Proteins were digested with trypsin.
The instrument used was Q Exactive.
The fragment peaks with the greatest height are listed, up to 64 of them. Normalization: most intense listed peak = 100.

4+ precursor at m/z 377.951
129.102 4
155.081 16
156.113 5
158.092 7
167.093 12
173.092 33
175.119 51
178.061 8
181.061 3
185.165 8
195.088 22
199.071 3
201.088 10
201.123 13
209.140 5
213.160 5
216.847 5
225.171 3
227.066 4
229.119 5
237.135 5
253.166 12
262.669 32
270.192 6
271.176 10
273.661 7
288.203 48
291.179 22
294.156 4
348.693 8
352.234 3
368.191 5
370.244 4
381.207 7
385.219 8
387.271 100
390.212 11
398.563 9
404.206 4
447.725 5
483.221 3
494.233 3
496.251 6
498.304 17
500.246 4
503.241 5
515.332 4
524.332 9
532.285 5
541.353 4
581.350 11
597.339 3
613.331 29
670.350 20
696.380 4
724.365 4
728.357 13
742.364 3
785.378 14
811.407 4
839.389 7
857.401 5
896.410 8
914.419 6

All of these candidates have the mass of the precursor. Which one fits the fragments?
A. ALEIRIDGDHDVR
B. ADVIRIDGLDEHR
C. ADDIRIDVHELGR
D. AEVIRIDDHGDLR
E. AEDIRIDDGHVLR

Option E, AEDIRIDDGHVLR.

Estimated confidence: 0.99
Marked peaks: 387.271 y3, 175.119 y1, 288.203 y2, 173.092 a2, 262.669 y4 2+, 291.179 y5 2+, 195.088 int GH, 498.304 int DIRI, 201.123 int DI-CO, 167.093 int GH-CO, 581.350 y5, 271.176 y2-NH3, 201.088 b2, 524.332 y4, 398.563 y10 3+, 385.219 int DIR, 348.693 y6 2+, 185.165 int VL-CO, 158.092 y1-NH3, 270.192 y2-H2O, 209.140 int HV-CO, 532.285 y9-NH3 2+, 213.160 int VL, 229.119 int DI, 237.135 int HV, 294.156 int GHV, 811.407 y7, 370.244 y3-NH3, 696.380 y6, 500.246 int RIDD, 597.339 y10 2+